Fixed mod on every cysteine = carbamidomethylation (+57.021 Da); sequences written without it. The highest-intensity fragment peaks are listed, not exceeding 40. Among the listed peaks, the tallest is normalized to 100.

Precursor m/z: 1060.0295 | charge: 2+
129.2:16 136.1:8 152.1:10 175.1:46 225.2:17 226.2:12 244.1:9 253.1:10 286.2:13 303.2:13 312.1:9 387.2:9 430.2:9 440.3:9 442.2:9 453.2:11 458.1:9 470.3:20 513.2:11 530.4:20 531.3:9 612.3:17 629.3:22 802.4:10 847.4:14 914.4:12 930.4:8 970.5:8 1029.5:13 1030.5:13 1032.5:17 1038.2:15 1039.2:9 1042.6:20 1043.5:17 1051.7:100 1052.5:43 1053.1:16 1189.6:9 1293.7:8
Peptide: RIAEAAW[+3.9949]QVNESTENIGAR
Estimated confidence: 0.90
Chemical formula: C88H143N29O32; Error: -0.4 ppm; Matched intensity: 38%; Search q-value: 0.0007; Protein's organism: Escherichia coli; Measured neutral mass: 2118.044 Da; Stretches of unproven order: R1-E4, N10-E11, S12-E14, N15-I16, G17-A18
Ion assignments: 175.1: y1 +R, 303.2: y3 +GA, 530.4: y5 +NI, 847.4: y8 +STE, 1189.6: y11 +VNE, 470.3: b4, 612.3: b6 +AA, 802.4: b7 +W[+3.9949], 930.4: b8 +Q, 1029.5: b9 +V, 286.2: y3-NH3, 253.1: b2-NH3, 453.2: b4-NH3, 129.2: a1, 442.2: a4, 513.2: y5-NH3 or a5, 531.3: y5 M+1

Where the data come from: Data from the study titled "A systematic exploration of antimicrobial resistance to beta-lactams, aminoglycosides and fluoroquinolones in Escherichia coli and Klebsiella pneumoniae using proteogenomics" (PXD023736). Species sampled: Escherichia coli. Recorded for this sample: material: cell pellet; medium: Mueller-Hinton II broth; time: overnight culture. The proteins had been digested by trypsin. Run on Orbitrap Fusion Lumos, fragmented with HCD. Fragment m/z values are accurate only to about 0.5.